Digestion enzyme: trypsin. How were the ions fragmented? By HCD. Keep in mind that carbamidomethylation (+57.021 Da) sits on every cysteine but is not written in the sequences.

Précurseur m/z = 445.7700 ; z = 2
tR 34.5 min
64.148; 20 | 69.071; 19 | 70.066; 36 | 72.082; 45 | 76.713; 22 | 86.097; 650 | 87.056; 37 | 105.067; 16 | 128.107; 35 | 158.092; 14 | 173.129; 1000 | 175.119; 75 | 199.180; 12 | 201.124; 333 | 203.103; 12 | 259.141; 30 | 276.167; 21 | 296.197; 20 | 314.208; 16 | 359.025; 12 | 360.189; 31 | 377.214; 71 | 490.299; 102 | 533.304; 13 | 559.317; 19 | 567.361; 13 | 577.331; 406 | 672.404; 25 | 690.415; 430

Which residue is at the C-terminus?
Arginine, symbol R.

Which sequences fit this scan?
SIISLTTR
Est. probability: 0.99

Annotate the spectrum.
86.097 (immonium L/I), 158.092 (y1-NH3), 173.129 (a2), 175.119 (y1), 201.124 (b2), 203.103 (internal TT), 259.141 (y2-NH3), 276.167 (y2), 296.197 (b3-H2O), 314.208 (b3), 360.189 (y3-NH3), 377.214 (y3), 490.299 (y4), 559.317 (y5-H2O), 577.331 (y5), 672.404 (y6-H2O), 690.415 (y6)

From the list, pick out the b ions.
b2 and b3.

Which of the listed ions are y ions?
y1, y2, y3, y4, y5 and y6.

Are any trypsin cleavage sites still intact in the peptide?
None were missed.